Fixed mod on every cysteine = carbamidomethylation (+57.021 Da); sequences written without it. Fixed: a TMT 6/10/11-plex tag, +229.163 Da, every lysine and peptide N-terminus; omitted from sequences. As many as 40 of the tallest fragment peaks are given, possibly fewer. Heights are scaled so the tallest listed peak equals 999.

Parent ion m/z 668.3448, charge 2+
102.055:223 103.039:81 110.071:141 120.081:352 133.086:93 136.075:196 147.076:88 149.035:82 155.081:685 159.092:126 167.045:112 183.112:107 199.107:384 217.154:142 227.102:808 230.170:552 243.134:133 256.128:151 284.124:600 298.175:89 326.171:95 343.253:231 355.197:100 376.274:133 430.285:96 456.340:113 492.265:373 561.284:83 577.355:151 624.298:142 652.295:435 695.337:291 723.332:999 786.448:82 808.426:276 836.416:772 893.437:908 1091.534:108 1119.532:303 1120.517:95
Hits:
1) FDCALGPEVV	very strong, 99%
Molecular formula: C57[13C]4H95N12[15N]O18S
Explained intensity: 77%
Backbone bonds with an ion: 6 of 9
Species: Equus caballus
Precursor neutral mass: 1334.675 Da
Termini: one end was not made by the enzyme
Order taken from the database: F1-D2, P7-E8
Matched peaks:
- immonium E, 102.055
- immonium F, 120.081
- int. GP, 155.081
- int. PE-CO, 199.107
- y2, 217.154
- int. PE, 227.102
- tag ion, 230.170
- int. GPE, 284.124
- int. PEV, 326.171
- b2, 492.265
- a3, 624.298
- b3, 652.295
- a4, 695.337
- b4, 723.332
- a5, 808.426
- b5, 836.416
- b6, 893.437
- a8, 1091.534
- b8, 1119.532

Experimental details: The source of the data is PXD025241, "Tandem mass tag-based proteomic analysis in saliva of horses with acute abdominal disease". The sample comes from Equus caballus. The sample: material: saliva; mixed conditions: acute abdominal disease and healthy horses with pooled internal standard. Cleaved with trypsin. Run on Q Exactive Plus.